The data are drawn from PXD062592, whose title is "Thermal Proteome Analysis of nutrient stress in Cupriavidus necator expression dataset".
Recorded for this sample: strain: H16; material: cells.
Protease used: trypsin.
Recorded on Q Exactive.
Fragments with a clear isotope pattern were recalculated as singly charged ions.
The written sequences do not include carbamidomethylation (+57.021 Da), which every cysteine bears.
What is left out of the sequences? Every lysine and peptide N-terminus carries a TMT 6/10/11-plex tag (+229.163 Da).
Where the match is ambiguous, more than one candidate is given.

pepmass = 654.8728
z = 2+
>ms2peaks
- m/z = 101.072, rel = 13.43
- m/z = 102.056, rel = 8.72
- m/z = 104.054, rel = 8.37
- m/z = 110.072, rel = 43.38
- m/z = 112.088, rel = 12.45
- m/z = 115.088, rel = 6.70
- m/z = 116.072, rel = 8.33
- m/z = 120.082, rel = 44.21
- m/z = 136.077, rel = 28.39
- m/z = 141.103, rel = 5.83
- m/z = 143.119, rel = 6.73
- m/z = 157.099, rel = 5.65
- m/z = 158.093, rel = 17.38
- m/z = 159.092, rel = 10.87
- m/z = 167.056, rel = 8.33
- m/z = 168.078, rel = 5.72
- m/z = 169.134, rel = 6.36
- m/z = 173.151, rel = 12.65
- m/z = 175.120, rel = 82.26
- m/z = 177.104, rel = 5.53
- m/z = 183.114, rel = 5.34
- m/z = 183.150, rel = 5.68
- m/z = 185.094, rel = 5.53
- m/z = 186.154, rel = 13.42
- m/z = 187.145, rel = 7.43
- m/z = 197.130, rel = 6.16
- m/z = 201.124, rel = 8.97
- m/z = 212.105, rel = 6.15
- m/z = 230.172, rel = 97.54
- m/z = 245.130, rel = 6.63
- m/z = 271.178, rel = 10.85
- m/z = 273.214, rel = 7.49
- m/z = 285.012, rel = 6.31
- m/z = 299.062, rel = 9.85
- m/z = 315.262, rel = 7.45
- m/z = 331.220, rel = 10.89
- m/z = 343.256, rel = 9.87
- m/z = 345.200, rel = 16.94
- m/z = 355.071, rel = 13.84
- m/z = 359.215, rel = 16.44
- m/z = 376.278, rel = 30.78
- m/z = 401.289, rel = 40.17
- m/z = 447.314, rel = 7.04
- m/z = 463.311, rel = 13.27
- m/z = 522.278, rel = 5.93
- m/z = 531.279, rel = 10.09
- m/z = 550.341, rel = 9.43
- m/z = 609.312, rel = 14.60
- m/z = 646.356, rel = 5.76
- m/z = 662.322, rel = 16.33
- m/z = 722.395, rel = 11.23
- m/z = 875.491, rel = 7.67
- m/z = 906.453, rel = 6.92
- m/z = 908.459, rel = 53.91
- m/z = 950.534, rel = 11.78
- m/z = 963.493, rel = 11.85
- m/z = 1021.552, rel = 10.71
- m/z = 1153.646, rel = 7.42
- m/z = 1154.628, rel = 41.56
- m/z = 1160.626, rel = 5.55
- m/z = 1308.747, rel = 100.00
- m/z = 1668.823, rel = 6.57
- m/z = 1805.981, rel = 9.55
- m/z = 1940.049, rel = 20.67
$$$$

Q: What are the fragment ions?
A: 175.120 y1 +R, 401.289 y3 +LL, 950.534 y8, 359.215 b1 +E, 522.278 b2 +Y, 609.312 b3 +S, 722.395 b4 +L, 908.459 b6 +AD, 1021.552 b7 +L, 158.093 y1-NH3, 271.178 y2-NH3, 331.220 a1, 646.356 parent-NH3++, 1308.747 parent, 102.056 imm(E), 112.088 imm(R-NH3), 136.077 imm(Y), 230.172 intact tag

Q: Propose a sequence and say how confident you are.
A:
- EYSLADLLR (confidence 0.99)

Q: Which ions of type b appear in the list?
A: b1, b2, b3, b4, b6 and b7.

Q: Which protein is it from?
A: tRNA uridine 5-carboxymethylaminomethyl modification enzyme MnmG (mnmG, Q0K5L6), residues 507 to 515.